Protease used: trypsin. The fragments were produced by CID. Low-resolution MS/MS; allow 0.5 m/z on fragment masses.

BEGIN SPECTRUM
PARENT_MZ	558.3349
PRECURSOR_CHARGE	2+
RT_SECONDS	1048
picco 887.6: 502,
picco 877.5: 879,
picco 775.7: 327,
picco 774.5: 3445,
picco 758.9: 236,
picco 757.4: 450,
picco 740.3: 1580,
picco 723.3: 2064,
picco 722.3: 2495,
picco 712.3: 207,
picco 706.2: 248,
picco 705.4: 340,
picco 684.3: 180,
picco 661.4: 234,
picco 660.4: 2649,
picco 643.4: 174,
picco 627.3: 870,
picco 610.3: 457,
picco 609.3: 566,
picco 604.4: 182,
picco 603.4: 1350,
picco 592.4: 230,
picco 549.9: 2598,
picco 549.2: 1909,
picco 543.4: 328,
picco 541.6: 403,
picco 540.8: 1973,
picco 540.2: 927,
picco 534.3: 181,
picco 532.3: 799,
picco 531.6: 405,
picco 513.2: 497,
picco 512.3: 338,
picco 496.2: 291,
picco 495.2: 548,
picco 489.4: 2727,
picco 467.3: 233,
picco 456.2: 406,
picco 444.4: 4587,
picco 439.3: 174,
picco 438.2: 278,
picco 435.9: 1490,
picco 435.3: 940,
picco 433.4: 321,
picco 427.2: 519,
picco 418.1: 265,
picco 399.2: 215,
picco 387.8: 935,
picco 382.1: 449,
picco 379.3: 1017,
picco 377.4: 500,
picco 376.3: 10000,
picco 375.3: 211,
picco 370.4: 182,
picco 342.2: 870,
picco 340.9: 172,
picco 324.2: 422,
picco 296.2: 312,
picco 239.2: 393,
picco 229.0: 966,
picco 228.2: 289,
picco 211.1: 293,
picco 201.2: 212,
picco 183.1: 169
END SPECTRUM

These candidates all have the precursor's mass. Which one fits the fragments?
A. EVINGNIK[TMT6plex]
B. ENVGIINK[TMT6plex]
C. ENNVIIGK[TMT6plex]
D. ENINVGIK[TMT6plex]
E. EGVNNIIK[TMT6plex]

Candidate A.

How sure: 0.99
Explained peaks: y1 376.3 | y6^2 444.4 | y5 774.5 | y2 489.4 | y4 660.4 | b7-H2O 722.3 | parent-H2O^2 549.2 | b7 740.3 | y3 603.4 | b2 229.0 | y5^2 387.8 | b3 342.2 | b6 627.3 | b6-H2O 609.3 | b5-H2O 495.2 | y6 887.6 | y1+i 377.4 | b5 513.2 | y5-NH3 757.4 | b3-H2O 324.2 | b4 456.2 | b2-H2O 211.1 | b4-H2O 438.2 | y4+i 661.4 | a2 201.2 | y3+i 604.4 | y4-NH3 643.4